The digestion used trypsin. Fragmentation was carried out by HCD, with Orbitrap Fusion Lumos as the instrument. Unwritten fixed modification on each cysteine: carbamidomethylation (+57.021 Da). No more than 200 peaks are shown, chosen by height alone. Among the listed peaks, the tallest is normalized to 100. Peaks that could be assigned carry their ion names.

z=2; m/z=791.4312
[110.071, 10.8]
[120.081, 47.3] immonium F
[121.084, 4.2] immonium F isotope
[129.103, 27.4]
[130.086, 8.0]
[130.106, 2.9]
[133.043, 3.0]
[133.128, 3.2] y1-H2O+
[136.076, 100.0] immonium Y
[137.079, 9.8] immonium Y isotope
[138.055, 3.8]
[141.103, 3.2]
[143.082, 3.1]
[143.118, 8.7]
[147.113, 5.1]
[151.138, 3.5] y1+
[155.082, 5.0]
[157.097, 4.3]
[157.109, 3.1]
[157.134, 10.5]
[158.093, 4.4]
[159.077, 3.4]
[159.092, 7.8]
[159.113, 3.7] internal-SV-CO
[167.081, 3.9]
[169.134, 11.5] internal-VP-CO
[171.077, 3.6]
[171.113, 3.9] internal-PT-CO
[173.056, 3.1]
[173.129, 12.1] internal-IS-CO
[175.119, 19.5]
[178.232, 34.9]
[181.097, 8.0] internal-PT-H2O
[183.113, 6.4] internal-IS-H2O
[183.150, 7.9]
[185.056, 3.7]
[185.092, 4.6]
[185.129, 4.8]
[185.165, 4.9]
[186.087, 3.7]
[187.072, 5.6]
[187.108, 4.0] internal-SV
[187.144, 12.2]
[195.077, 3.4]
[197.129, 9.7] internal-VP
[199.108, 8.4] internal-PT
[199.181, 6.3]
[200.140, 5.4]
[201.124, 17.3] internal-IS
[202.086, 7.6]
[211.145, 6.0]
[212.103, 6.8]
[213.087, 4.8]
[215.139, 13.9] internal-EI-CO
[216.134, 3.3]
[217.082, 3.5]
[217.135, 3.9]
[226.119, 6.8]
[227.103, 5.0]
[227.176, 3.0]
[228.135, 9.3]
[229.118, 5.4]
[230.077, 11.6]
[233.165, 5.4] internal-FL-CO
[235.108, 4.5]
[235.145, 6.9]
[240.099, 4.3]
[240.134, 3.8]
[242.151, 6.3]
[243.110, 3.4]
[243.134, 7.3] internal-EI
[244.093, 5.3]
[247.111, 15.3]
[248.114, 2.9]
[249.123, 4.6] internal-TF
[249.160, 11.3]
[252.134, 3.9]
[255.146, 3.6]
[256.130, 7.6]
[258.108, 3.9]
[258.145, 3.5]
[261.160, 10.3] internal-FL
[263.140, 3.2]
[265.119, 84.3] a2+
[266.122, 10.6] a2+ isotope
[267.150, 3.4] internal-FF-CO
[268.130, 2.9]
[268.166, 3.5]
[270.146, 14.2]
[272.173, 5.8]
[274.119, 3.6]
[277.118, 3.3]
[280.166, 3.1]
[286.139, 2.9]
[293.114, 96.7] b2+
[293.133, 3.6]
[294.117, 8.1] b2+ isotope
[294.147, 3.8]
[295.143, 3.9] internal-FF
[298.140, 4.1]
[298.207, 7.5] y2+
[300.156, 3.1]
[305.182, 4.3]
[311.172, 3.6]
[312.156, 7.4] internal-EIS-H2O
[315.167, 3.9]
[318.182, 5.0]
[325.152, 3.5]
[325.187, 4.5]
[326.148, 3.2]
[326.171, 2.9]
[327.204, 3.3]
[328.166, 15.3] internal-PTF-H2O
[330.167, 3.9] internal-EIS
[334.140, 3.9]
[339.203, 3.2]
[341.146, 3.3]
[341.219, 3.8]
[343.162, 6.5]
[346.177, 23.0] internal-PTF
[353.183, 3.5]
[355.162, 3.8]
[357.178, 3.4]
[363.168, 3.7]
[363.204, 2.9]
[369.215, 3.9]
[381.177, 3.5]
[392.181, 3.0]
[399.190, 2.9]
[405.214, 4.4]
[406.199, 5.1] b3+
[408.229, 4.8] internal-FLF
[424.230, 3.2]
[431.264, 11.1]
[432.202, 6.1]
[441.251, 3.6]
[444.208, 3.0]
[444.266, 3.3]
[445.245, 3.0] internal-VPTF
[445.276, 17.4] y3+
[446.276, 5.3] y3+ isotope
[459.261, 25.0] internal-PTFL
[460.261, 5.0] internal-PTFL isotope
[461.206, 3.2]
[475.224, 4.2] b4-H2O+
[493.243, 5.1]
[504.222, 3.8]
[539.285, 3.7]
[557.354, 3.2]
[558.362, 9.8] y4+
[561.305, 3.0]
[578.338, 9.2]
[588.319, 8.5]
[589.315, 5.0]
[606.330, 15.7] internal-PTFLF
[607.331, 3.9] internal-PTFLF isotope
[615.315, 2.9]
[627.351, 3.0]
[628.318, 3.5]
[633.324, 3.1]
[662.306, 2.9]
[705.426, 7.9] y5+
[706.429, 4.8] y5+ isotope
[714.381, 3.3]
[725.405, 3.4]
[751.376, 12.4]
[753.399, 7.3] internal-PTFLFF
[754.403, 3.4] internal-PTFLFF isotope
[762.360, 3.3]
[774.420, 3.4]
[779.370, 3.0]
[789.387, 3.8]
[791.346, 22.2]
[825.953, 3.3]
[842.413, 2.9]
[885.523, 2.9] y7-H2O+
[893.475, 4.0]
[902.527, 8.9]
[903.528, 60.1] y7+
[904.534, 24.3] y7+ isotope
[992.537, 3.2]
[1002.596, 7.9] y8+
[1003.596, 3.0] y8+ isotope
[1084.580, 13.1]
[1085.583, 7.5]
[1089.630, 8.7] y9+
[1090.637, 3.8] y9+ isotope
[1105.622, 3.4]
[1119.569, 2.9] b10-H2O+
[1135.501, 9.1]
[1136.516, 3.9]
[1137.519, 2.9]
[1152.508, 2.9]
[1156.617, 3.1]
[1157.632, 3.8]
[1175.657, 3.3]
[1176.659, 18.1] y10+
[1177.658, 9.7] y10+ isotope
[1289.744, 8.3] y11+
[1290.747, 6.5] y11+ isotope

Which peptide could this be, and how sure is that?
YEISSVPTFLFFK(+4)
ID confidence: 0.99

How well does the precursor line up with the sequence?
The calculated m/z comes out at 791.4287, for an error of +3.2 ppm.